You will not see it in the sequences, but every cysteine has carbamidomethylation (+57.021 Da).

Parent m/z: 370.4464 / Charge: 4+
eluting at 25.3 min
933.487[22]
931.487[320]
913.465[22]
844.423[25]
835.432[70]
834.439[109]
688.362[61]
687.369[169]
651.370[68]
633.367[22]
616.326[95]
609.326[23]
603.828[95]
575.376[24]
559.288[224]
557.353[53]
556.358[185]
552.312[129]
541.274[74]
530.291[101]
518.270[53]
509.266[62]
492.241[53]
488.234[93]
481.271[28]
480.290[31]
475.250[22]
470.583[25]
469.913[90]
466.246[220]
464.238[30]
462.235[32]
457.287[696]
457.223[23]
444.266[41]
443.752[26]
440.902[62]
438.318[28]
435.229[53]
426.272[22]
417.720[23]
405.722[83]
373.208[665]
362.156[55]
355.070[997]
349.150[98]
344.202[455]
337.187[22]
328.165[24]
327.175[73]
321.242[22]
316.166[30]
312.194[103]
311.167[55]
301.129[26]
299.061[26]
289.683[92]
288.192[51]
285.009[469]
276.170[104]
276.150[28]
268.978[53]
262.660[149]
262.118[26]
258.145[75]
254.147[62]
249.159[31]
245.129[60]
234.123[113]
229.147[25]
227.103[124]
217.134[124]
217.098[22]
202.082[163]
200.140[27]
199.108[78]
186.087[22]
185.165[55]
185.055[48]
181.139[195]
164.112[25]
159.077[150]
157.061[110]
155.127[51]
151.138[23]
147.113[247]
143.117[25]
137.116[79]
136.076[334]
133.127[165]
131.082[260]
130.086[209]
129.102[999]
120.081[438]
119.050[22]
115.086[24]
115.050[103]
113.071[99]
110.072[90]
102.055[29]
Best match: ASNFKPFAKDPEK (99%)
Modified residues: none
Elemental formula: C68H103N17O20
Monoisotopic mass: 1477.7565 Da
Matched intensity: 41%
From protein: G patch domain-containing protein 1 (GPATCH1, Q9BRR8)
Residues: 500-512
Ion assignments:
147.113 y1
373.208 y3
488.234 y4
616.326 y5
687.369 y6
834.439 y7
417.720 y7++
931.487 y8
466.246 y8++
311.167 y8+++
530.291 y9++
603.828 y10++
440.902 y11+++
469.913 y12+++
159.077 b2
129.102 y1-H2O
130.086 y1-NH3
258.145 y2-H2O
131.082 a2
316.166 internal-PFA
349.150 internal-SNF
462.235 internal-FAKD
559.288 internal-PFAKD
102.055 imm. E
120.081 imm. F

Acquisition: Taxon: Homo sapiens. Conditions of this sample: extract: whole proteome; method: triplex SILAC (light/medium/heavy), basic reversed-phase fractionation, Q Exactive; silac mix: light DMSO, medium lenalidomide 1 uM, heavy lenalidomide 10 uM; fraction: 01. Cleavage enzyme: trypsin. Fragmentation type: HCD.